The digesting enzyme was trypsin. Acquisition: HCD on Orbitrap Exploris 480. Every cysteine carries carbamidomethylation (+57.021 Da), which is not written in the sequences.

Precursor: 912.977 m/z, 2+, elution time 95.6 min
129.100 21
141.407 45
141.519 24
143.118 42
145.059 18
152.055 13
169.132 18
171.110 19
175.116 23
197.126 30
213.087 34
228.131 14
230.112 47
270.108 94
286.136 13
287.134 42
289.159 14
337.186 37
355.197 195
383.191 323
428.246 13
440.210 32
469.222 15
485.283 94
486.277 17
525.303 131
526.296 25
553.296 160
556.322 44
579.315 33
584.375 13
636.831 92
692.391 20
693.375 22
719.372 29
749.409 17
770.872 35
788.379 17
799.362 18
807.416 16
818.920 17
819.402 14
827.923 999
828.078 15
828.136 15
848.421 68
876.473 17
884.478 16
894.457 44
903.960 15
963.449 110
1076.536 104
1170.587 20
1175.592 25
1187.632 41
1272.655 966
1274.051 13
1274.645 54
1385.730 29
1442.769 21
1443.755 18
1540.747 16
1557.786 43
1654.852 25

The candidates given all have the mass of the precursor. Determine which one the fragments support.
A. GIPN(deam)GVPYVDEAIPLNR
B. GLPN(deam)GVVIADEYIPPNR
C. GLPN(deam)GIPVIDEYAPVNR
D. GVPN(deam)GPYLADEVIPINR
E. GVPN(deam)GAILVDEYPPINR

Choice C, GLPN(deam)GIPVIDEYAPVNR. b and y ions matched: 12 for A, 12 for B, 23 for C, 3 for D and 3 for E.

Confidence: very high
Ion assignments: 827.923: y15²⁺, 1272.655: y11, 383.191: b4, 355.197: a4, 553.296: b6, 525.303: a6, 963.449: y8, 1076.536: y9, 485.283: y4, 270.108: int(PN(deam)G), 636.831: y11²⁺, 848.421: y7, 556.322: y5, 1557.786: y14, 143.118: a2, 770.872: y14-NH3²⁺, 213.087: int(PN(deam)), 579.315: int(PN(deam)GIPV), 440.210: b5, 719.372: y6, 1385.730: y12, 1175.592: y10, 1654.852: y15, 175.116: y1, 693.375: y12²⁺, 1442.769: y13, 171.110: b2, 749.409: b8, 818.920: y15-H2O²⁺, 884.478: y16²⁺, 1540.747: y14-NH3, 903.960: p-H2O²⁺, 819.402: y15-NH3²⁺, 289.159: y2, 286.136: int(N(deam)GI)